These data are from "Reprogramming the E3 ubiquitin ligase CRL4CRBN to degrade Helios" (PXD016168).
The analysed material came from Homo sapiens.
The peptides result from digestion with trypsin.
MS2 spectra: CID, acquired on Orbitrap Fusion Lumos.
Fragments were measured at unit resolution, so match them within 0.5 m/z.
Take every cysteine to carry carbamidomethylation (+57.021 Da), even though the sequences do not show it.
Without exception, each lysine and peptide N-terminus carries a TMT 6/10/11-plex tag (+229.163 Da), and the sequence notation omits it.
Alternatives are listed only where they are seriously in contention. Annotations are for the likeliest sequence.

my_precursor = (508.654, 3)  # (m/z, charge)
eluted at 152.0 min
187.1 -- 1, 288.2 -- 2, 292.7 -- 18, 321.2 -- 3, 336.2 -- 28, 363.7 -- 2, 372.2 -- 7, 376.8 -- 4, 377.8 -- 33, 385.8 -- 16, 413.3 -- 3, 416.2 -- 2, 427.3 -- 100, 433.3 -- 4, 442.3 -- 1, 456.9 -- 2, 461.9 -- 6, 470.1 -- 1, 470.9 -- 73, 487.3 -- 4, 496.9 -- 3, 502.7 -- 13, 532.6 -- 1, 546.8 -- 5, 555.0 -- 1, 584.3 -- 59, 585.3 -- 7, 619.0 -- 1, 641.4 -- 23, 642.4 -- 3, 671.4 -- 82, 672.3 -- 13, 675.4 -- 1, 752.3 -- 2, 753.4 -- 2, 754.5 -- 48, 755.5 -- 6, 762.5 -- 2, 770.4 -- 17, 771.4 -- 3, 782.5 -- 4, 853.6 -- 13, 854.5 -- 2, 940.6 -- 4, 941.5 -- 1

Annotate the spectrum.
mz,ion
288.2,y2
416.2,y3
487.3,y4
671.4,y6
336.2,y6(2+)
770.4,y7
385.8,y7(2+)
641.4,b5
321.2,b5(2+)
754.5,b6
377.8,b6(2+)
853.6,b7
427.3,b7(2+)
376.8,y7-18(2+)
433.3,y8-18(2+)
292.7,y5(2+) or b4(2+)
470.9,y9(2+) or b8(2+)
584.3,y5 or b4
502.7,p-18(3+)
642.4,b5 M+1
672.3,y6 M+1
755.5,b6 M+1
771.4,y7 M+1
854.5,b7 M+1

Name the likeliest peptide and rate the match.
ALGLGLVSPAQLR
Posterior probability: 99%
Other contenders: -